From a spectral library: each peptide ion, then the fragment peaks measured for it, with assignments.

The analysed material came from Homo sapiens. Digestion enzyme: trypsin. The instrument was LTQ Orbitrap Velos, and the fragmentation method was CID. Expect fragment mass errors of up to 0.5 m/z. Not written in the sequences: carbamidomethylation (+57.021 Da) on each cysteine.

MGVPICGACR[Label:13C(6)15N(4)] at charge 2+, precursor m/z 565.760
183.09 29
189.01 55 b2
211.11 23
260.29 18
288.21 74 b3
289.19 19
334.14 18
371.29 21
419.28 92
422.21 999 y7^2
423.25 28
437.24 54
447.30 40
456.65 51
457.31 21
464.33 34
465.26 22
471.77 124 y8^2
473.21 109 y4
474.18 24 y4 13C
508.41 16
510.77 36
519.81 24
531.22 35
538.29 24
603.35 17
608.39 17
632.04 42
633.19 315 y5
634.20 47 y5 13C
649.35 29
717.34 17
746.31 51 y6
747.31 16 y6 13C
818.38 20
842.35 75
843.30 527 y7
844.28 201 y7 13C
888.33 20
999.15 19
Confidence in the match: 0.99